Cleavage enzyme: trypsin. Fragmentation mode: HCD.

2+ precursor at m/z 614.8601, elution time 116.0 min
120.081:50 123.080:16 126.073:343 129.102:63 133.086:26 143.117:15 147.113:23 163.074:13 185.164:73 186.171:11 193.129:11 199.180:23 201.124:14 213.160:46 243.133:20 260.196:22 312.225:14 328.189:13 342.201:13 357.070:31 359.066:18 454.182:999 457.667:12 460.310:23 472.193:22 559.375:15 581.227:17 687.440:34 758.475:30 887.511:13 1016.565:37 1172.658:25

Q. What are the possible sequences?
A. VLEEAGAVVTLK
Assignment confidence: confident
Close rivals: none close

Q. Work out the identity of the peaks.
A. 147.11 is y(1) | 260.20 is y(2) | 460.31 is y(4) | 559.38 is y(5) | 687.44 is y(7) | 758.48 is y(8) | 887.51 is y(9) | 1016.57 is y(10) | 213.16 is b(2) | 342.20 is b(3) | 129.10 is y(1)-H2O | 185.16 is a(2)

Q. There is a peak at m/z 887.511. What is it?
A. The identity of the m/z 887.511 peak is y(9): the last 9 residues (EAGAVVTLK), charge 1+.

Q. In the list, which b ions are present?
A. b2 and b3.

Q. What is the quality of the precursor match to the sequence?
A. Computed m/z 614.8610, giving -1.5 ppm error.